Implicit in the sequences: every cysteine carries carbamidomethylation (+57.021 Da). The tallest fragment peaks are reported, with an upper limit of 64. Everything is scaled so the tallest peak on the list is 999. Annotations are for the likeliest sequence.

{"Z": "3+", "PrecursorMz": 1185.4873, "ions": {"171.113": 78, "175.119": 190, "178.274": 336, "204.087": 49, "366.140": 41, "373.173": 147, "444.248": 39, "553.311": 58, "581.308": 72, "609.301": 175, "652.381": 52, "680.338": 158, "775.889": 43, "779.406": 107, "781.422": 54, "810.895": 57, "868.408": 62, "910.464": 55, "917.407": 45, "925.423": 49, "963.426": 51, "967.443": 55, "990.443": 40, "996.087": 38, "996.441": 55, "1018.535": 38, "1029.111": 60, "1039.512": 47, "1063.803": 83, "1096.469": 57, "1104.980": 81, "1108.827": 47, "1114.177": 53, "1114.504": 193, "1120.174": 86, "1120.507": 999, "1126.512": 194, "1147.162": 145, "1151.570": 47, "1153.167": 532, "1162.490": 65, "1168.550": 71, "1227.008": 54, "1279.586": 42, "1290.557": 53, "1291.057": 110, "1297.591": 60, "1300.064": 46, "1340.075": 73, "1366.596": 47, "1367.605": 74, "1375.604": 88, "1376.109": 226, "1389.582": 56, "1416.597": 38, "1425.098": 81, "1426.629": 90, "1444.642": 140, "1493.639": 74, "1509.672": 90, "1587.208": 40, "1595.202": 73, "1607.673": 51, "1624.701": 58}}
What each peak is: 175.119 is y1 +R | 553.311 is y4 +SYK | 652.381 is y5 +V | 781.422 is y6 +E | 910.464 is y7 +E | 1039.512 is y8 +E | 1168.550 is y9 +E | 1297.591 is y10 +E | 1426.629 is y11 +E | 171.113 is b2 +AV | 373.173 is b4 +SD | 609.301 is b6 +VH | 680.338 is b7 +A | 779.406 is b8 +V | 1151.570 is b11 +KED | 775.889 is b14++ +REN | 1279.586 is y10-H2O | 1509.672 is y12-H3PO4 | 1624.701 is y13-H3PO4 | 1018.535 is b10-H2O | 925.423 is b17-H3PO4++ | 581.308 is a6
Peptide: AVSDVHAVKEDRENS[Phospho]DDT[Phospho]EEEEEEVSYKR
How sure: 99%
Next best: -
Elemental formula: C138H218N40O66P2 | Mass error: -0.2 ppm | Bonds covered: 16 of 28 | Order not shown by the fragments: A1-V2, S3-D4, V5-H6, K9-D11, R12-N14, S15-T18, S26-K28

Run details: Organisms in this study: Saccharomyces cerevisiae and Homo sapiens. The sample: extract: phosphopeptides (Fe(III)-IMAC enrichment). Analysis was carried out on Orbitrap Fusion Lumos.